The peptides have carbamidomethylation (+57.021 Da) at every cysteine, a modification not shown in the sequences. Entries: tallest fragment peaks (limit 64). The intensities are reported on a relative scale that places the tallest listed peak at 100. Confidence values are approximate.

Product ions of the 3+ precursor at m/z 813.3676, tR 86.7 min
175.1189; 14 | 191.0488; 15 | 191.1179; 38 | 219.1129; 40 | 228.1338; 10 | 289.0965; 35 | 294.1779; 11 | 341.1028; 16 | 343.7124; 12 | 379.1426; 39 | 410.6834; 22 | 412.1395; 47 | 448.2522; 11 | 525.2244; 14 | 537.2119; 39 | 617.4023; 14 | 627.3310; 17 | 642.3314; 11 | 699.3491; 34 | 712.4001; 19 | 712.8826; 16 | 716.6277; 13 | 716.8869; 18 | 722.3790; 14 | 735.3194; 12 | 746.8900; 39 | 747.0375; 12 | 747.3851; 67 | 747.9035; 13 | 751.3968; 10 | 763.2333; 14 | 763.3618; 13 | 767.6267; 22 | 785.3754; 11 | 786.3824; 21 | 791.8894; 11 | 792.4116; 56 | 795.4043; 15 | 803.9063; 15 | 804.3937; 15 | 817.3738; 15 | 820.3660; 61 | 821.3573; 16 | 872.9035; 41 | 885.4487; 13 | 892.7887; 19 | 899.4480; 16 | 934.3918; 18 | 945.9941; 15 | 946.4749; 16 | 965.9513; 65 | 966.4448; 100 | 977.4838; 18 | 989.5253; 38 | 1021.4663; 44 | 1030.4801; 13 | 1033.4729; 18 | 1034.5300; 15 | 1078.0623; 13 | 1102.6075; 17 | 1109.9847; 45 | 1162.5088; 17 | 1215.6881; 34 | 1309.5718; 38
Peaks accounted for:
175.1189 y1
448.2522 y4
820.3660 y7
410.6834 y7++
934.3918 y8
1033.4729 y9
1162.5088 y10
1309.5718 y11
872.9035 y15++
965.9513 y16++
1109.9847 y18++
219.1129 b2
379.1426 b3
1021.4663 y17-NH3++
191.1179 a2
966.4448 y16++ iso1
Rank 1: FACQWLNAHFEVNPDCSVSR picked at isotope +1 [highly likely, 90%]
Formula: C106H153N31O32S2; From protein: AT-rich interactive domain-containing protein 2 (ARID2, Q68CP9); Species: Homo sapiens; Order not fixed by the main ion series: F1-A2, L6-H9, P14-C16, S17-S19

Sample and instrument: Sample from Homo sapiens. Experimental condition: strain: U2OS; extract: His10-SUMO-2 conjugate purification (denaturing). The enzyme used for digestion was trypsin. Tandem mass spectra were obtained by HCD.